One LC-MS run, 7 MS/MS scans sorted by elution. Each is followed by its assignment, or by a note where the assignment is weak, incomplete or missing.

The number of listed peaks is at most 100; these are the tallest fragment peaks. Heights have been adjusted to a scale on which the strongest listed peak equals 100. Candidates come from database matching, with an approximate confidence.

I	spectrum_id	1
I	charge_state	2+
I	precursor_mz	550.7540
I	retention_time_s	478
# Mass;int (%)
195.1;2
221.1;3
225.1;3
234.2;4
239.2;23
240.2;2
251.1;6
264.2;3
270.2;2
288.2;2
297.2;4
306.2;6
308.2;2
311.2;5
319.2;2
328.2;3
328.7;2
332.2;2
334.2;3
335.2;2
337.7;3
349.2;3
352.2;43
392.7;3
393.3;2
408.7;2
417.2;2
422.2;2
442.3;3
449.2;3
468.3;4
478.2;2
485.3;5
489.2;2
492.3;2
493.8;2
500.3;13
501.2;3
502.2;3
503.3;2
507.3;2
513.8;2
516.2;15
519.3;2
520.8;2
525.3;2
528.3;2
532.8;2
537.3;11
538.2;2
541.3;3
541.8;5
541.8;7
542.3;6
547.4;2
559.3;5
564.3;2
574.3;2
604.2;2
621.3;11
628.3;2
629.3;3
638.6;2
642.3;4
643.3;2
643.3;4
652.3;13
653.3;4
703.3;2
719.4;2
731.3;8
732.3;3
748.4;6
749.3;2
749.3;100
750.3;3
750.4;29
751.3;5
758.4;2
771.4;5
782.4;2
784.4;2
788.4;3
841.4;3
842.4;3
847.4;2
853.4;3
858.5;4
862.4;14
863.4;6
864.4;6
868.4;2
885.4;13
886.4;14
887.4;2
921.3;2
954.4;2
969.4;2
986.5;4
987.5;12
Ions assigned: y2 +SK = 234.2; y3 +D = 349.2; y5 +GM = 537.3; y6 +N(+0.98) = 652.3; y7 +P = 749.3; y8 +I = 862.4; y9++ +H = 500.3; b2 +TH = 239.2; b3 +I = 352.2; b4 +P = 449.2; b5 +N(+0.98) = 564.3; b6 +G = 621.3; b9 +MDS = 954.4; y3-NH3 = 332.2; y7-H2O = 731.3; b2-H2O = 221.1; b3-H2O = 334.2; b6-NH3 = 604.2; y5 iso1 = 538.2; y6 iso1 = 653.3; y7 iso1 = 750.3; y8 iso1 = 863.4
Possible identities:
  THIPN(+0.98)GMDSK (near certain)
Monoisotopic mass: 1099.4968 Da
Matched intensity: 47%
Bonds covered: 9 of 9
Source protein: Sorting nexin-3 (SNX3, Q08826)
Species: Saccharomyces cerevisiae
Residues whose order the peaks leave open: none

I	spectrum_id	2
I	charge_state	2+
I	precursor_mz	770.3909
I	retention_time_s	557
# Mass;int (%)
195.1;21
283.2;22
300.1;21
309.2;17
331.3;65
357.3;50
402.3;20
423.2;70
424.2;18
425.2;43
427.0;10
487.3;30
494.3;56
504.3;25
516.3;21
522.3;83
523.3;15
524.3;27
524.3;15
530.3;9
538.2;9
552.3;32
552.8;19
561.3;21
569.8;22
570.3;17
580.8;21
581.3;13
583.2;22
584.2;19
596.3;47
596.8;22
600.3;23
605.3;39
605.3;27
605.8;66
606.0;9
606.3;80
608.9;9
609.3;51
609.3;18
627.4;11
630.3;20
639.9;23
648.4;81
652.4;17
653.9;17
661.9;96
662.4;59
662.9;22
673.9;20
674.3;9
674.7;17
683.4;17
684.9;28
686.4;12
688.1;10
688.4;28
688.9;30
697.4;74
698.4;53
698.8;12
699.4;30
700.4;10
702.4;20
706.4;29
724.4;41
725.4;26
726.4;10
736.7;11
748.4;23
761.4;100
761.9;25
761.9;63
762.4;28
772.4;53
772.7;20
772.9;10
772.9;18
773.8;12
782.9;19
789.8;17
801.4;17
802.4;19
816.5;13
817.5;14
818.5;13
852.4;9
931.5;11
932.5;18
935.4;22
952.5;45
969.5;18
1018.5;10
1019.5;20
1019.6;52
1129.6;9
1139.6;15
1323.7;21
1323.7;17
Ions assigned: y3 +LAK = 331.3; y4 +A = 402.3; y6 +NK(+58.01) = 702.4; y7 +N = 816.5; y8 +D = 931.5; y9 +S = 1018.5; b2 +HG = 195.1; b4 +ID = 423.2; b5 +V = 522.3; b6 +S = 609.3; b7 +D = 724.4; b9 +NN = 952.5; b11++ +K(+58.01)A = 605.3; b12++ +L = 661.9; b13++ +A = 697.4; b5-H2O = 504.3; b7-H2O = 706.4; b9-NH3 = 935.4; a5 = 494.3; a6 = 581.3; prec-H2O++ = 761.4; b4 iso1 = 424.2; b5 iso1 = 523.3
Possible identities:
  HGIDVSDNNK(+58.01)ALAK (likely)

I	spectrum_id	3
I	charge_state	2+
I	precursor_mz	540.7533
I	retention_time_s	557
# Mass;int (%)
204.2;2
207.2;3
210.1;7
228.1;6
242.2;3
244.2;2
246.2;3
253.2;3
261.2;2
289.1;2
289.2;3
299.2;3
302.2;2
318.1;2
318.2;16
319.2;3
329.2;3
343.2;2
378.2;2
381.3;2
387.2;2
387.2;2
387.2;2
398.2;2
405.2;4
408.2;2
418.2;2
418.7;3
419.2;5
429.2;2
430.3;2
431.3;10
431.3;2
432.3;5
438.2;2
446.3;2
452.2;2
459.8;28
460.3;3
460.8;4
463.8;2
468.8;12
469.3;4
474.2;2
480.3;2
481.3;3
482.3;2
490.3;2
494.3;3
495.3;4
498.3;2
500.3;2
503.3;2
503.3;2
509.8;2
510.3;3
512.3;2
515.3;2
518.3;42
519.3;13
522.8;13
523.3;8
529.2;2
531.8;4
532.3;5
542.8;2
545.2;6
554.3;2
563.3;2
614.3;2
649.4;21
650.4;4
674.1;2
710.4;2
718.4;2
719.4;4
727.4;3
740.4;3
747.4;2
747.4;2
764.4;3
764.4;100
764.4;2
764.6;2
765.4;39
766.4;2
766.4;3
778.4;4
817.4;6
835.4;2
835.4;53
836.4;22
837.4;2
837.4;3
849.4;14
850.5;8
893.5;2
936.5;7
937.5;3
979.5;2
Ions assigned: y2 +GK = 204.2; y3 +G = 261.2; y4 +G = 318.2; y5 +L = 431.3; y6 +S = 518.3; y7 +M = 649.4; y8 +N(+0.98) = 764.4; y9 +A = 835.4; y10 +T = 936.5; y10++ = 468.8; b3 +GST = 246.2; y8-NH3 = 747.4; y9-H2O = 817.4; y10-H2O++ = 459.8; b3-H2O = 228.1; b4-H2O = 299.2; b6-H2O = 545.2; a4 = 289.2; a10 = 849.4; y6 iso1 = 519.3; y9 iso1 = 836.4; y10 iso1 = 937.5
Possible identities:
  GSTAN(+0.98)MSLGGGK (near certain)
Monoisotopic mass: 1079.4917 Da
Matched intensity: 59%
Bonds covered: 9 of 11
Source protein: Cerevisin (PRB1, P09232)
Species: Saccharomyces cerevisiae
Residues whose order the peaks leave open: G1-S2, G11-K12

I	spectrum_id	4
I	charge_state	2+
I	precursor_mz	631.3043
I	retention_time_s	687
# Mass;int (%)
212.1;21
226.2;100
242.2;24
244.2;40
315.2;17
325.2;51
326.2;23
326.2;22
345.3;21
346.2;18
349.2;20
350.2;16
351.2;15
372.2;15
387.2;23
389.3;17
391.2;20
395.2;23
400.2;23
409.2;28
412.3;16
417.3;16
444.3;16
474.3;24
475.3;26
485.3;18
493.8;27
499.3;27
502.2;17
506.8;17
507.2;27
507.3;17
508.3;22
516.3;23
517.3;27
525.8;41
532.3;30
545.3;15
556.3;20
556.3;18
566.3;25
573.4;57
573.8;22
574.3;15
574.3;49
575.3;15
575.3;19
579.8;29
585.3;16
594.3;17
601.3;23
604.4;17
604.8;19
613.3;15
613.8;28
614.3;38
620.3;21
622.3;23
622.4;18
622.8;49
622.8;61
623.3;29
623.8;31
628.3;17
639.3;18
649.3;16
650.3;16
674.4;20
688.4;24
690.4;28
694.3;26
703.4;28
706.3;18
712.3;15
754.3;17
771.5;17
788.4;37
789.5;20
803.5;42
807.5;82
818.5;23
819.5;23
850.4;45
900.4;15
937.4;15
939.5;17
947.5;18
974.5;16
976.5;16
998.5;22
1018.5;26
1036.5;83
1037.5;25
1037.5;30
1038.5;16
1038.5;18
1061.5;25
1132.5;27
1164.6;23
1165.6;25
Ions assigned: y2 +PK = 244.2; y3 +T = 345.3; y4 +E = 474.3; y6 +ND = 703.4; y7 +F = 850.4; y8 +S = 937.4; y9 +V = 1036.5; y10 +Q = 1164.6; b2 +PQ = 226.2; b3 +V = 325.2; b4 +S = 412.3; b7 +FND = 788.4; b9 +ET = 1018.5; b4-NH3 = 395.2; b8-NH3 = 900.4; prec-H2O++ = 622.3; b7 iso1 = 789.5; y9 iso1 = 1037.5
Possible identities:
  PQVSFNDETPK (near certain)
Monoisotopic mass: 1260.5986 Da
Matched intensity: 24%
Bonds covered: 8 of 10
Source protein: Phospholipid-transporting ATPase DNF1 (DNF1, P32660)
Species: Saccharomyces cerevisiae
Residues whose order the peaks leave open: N6-D7, P10-K11

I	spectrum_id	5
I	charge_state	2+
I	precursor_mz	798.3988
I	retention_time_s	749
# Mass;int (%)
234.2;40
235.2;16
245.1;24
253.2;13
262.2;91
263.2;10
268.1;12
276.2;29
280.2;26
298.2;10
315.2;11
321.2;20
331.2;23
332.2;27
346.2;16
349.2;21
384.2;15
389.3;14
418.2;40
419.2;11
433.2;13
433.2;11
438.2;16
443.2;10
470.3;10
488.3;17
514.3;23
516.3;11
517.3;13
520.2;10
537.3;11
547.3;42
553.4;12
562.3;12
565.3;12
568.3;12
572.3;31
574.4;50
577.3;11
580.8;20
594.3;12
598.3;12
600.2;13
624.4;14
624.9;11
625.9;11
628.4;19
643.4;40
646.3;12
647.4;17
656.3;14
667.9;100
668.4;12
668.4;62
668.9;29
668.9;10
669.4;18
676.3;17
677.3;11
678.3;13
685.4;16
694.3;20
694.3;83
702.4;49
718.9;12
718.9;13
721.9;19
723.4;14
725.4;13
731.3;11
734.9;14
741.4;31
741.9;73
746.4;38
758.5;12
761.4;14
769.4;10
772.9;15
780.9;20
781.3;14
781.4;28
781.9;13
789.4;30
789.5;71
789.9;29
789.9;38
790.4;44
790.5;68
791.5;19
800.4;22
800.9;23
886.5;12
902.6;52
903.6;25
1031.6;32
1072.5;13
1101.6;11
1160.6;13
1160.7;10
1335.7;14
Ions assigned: y2 +EK = 276.2; y3 +L = 389.3; y4 +K(+57.02) = 574.4; y5 +Q = 702.4; y7 +LS = 902.6; y8 +E = 1031.6; y8++ = 516.3; y9 +E = 1160.6; y9++ = 580.8; y10++ +S = 624.4; y11++ +S = 667.9; y12++ +F = 741.4; b2 +NF = 262.2; b3 +S = 349.2; b5 +SE = 565.3; b6 +E = 694.3; y5-NH3 = 685.4; b2-NH3 = 245.1; b3-H2O = 331.2; b3-NH3 = 332.2; b4-H2O = 418.2; b5-H2O = 547.3; b6-H2O = 676.3; a2 = 234.2; a3 = 321.2; a5 = 537.3; y7 iso1 = 903.6
Possible identities:
  NFSSEELSQK(+57.02)LEK (likely)

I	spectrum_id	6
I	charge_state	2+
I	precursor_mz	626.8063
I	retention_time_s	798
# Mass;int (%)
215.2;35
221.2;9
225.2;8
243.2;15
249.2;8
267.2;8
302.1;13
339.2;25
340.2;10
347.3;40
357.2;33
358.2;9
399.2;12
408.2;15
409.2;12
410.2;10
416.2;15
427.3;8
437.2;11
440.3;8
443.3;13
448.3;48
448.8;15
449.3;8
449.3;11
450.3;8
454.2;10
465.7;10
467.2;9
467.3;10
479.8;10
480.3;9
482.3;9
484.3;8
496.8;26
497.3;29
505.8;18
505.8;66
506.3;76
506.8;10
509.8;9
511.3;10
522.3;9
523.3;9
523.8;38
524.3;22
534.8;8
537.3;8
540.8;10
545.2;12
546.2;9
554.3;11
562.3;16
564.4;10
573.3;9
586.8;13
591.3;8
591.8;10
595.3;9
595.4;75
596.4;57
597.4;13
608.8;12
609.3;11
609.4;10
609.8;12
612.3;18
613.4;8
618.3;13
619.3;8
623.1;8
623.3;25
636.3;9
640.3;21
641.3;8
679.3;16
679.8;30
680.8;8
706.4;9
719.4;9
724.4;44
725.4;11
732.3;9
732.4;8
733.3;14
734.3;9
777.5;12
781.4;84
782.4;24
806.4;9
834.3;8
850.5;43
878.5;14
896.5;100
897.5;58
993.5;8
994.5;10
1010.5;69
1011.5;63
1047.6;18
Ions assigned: y3 +SIK = 347.3; y4 +T = 448.3; y5 +F = 595.4; y6 +E = 724.4; y7 +G = 781.4; y8 +N(+0.98) = 896.5; y8++ = 448.8; y9 +N = 1010.5; y9++ = 505.8; y10++ +I = 562.3; b2 +EI = 243.2; b3 +N = 357.2; y6-H2O = 706.4; b2-H2O = 225.2; b3-H2O = 339.2; b4-H2O = 454.2; b5-H2O = 511.3; b6-H2O = 640.3; a2 = 215.2; y8-H2O or a8 = 878.5; b3 iso1 = 358.2; y6 iso1 = 725.4; y7 iso1 = 782.4; y8 iso1 = 897.5
Possible identities:
  EINN(+0.98)GEFTSIK (near certain)
Monoisotopic mass: 1251.5983 Da
Matched intensity: 44%
Bonds covered: 8 of 10
Source protein: Aspartyl aminopeptidase 4 (APE4, P38821)
Species: Saccharomyces cerevisiae
Residues whose order the peaks leave open: S9-K11

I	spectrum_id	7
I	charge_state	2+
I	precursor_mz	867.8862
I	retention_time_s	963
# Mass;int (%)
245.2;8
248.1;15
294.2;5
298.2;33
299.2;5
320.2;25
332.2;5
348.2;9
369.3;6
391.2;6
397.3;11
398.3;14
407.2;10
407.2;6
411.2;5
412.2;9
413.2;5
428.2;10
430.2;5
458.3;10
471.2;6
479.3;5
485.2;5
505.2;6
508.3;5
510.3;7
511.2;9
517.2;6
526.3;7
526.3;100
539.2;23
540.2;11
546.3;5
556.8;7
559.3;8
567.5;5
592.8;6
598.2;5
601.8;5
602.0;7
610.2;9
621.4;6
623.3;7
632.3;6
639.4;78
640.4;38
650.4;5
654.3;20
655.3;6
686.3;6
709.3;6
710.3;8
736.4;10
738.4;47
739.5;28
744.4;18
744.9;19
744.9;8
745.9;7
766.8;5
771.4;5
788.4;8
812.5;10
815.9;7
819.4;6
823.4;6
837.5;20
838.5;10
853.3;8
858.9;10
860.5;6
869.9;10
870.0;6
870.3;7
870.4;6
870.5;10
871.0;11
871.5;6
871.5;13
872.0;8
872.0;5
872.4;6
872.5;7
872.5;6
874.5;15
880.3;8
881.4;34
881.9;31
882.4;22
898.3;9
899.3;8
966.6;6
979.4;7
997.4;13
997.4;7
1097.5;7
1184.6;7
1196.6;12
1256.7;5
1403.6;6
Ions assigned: y3 +HAA = 298.2; y4 +V = 397.3; y5 +E = 526.3; y6 +I = 639.4; y7 +V = 738.4; y8 +V = 837.5; y9 +E = 966.6; y11 +DD = 1196.6; y13++ +YQ = 744.4; b2 +SC(+57.02) = 248.1; b3 +Y = 411.2; b4 +Q = 539.2; b5 +D = 654.3; b7 +DE = 898.3; b8 +V = 997.4; y5-H2O = 508.3; y6-H2O = 621.4; y8-H2O = 819.4; b7-H2O = 880.3; b8-H2O = 979.4; a4 = 511.2; a7 = 870.3; prec-H2O++ = 858.9; b4 iso1 = 540.2; y6 iso1 = 640.4; b5 iso1 = 655.3; y7 iso1 = 739.5; y8 iso1 = 838.5
Possible identities:
  SC(+57.02)YQDDEVVIEVHAA (near certain)
Monoisotopic mass: 1733.7567 Da
Matched intensity: 48%
Bonds covered: 11 of 14
Source protein: Protein YIM1 (YIM1, P28625)
Species: Saccharomyces cerevisiae
Cleavage: one end was not made by the enzyme
Residues whose order the peaks leave open: S1-C2, H13-A15

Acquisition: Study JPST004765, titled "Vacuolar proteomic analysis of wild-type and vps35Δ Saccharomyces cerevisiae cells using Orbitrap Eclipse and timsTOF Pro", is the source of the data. The sample material stems from Saccharomyces cerevisiae. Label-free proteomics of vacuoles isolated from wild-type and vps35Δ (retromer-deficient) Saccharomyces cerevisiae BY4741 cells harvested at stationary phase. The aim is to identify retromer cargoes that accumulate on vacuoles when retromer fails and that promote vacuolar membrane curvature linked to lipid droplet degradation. Experimental condition: strain: BY4741; material: isolated vacuoles; genotype: vps35 deletion; time: stationary phase. The peptides result from digestion with trypsin. Fragment masses are of low resolution, good to about 0.5 m/z.